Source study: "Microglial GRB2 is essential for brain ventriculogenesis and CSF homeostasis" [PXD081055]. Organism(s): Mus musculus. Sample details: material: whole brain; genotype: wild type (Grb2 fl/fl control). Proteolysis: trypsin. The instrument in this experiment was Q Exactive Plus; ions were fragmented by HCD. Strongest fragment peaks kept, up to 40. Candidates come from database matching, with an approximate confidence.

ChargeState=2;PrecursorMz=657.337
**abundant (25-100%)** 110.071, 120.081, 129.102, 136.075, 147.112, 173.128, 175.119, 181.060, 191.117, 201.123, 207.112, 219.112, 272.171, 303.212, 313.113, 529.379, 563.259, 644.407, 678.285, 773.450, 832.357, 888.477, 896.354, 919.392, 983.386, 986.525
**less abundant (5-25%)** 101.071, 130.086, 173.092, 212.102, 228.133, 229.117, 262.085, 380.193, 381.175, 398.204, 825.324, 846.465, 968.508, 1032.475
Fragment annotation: 147.112 [y1 +K]; 303.212 [y2 +R]; 529.379 [y4 +LI]; 644.407 [y5 +D]; 773.450 [y6 +E]; 888.477 [y7 +D]; 313.113 [b3 +(-17.03)-QNS]; 129.102 [y1-H2O]; 130.086 [y1-NH3]; 101.071 [imm(Q)]
Match: (-17.03)-QNSLDEDLIRK - confident, 99%
Modifications: cyclisation to pyroglutamate on the N-terminus
Molecular formula: C55H92N16O21
Calculated monoisotopic mass: 1312.6623 Da
Share of listed intensity explained: 31%
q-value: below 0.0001
Source protein: Ubiquitin-like modifier-activating enzyme 1 (Uba1, Q02053)
Residues: 375-385
Organism: Mus musculus
Observed mass: 1312.659 Da